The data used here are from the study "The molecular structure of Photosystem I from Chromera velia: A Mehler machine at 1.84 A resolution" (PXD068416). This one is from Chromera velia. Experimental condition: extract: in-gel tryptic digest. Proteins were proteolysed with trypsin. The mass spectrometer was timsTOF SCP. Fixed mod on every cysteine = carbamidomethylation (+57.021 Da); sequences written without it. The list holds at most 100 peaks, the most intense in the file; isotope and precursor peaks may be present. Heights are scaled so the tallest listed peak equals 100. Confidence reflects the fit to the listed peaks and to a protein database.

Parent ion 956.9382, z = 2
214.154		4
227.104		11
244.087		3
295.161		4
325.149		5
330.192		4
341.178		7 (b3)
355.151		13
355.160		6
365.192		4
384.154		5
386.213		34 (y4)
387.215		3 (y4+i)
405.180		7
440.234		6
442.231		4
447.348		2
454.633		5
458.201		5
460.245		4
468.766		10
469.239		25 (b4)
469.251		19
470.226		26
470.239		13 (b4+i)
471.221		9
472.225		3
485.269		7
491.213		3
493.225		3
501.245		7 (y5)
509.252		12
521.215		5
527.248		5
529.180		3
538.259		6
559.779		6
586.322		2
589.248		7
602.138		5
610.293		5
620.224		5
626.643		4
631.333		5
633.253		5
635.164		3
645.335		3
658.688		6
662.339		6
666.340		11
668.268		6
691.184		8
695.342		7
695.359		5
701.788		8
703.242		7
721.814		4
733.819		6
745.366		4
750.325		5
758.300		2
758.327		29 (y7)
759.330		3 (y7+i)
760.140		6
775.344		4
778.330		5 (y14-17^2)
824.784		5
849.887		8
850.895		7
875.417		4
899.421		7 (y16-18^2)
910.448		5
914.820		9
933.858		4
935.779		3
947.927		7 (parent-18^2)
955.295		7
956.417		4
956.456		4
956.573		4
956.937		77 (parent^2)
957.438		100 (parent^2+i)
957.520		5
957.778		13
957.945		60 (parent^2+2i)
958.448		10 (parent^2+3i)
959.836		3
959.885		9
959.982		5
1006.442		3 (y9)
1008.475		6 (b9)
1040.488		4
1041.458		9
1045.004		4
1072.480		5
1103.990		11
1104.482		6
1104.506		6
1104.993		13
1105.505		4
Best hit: PDKQAFGYTFPCDGPGR (confidence 99%)
Chemical formula: C85H121N23O26S; Calculated monoisotopic mass: 1911.8574 Da; Cleavages seen: 7 of 16; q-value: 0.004; Protein match: photosystem I (psaB, D9IXI4); Cleavage: one end was not made by the enzyme; Stretches of unproven order: P1-K3, A5-Y8, P11-C12, G14-R17